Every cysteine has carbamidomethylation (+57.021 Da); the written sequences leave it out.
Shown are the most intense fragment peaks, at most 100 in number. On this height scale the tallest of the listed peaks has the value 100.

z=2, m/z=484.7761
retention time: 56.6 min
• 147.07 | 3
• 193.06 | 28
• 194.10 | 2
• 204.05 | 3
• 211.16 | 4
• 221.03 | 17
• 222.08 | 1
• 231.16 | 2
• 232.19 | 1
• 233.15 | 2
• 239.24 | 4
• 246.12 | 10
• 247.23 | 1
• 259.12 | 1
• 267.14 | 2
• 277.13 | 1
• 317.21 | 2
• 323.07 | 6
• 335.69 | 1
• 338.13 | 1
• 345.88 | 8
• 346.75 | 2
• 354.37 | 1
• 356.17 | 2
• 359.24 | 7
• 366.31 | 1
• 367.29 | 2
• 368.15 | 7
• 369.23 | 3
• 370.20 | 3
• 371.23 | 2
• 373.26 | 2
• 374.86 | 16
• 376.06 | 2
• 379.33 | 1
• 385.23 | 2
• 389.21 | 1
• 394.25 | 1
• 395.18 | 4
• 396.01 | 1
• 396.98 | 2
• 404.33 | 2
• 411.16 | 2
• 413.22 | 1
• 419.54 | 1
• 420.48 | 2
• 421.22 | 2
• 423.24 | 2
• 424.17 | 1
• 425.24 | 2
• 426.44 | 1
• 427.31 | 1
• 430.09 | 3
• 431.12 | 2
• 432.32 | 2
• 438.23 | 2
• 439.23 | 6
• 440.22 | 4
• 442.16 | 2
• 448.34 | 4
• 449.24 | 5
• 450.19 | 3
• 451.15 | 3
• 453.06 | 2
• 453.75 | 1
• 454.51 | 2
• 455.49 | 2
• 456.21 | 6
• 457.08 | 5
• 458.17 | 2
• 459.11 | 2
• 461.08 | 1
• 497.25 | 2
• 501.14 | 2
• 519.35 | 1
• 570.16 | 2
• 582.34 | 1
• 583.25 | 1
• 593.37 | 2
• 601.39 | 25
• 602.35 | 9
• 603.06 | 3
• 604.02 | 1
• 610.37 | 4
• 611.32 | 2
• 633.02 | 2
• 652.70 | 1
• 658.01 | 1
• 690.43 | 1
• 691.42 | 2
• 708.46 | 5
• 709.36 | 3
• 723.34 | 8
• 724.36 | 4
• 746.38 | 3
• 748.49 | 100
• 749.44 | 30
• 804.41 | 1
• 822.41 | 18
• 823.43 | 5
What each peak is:
* 147.07 = y1
* 246.12 = y2
* 359.24 = y3
* 601.39 = y5
* 748.49 = y6
* 374.86 = y6(2+)
* 221.03 = b2
* 368.15 = b3
* 610.37 = b5
* 723.34 = b6
* 822.41 = b7
* 193.06 = a2
* 602.35 = y5+i
* 611.32 = b5+i
* 724.36 = b6+i
* 749.44 = y6+i
* 823.43 = b7+i
Best match: GYFEILVK, probability 99%
Mods: none
Molecular formula: C48H73N9O12
Mass error: -0.2 ppm
Bonds covered: 5 of 7
Source protein: NADH-cytochrome b5 reductase (TCDM_02568, V5BVT5)
Organism: Trypanosoma cruzi
Measured neutral mass: 967.538 Da
Residues the ladder does not order: G1-Y2, E4-I5

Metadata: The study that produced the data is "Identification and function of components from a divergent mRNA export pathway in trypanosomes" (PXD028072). Species: Trypanosoma cruzi Dm28c. For digestion, trypsin was used. Measured on LTQ Orbitrap XL ETD. Fragment tolerance: 0.5 m/z.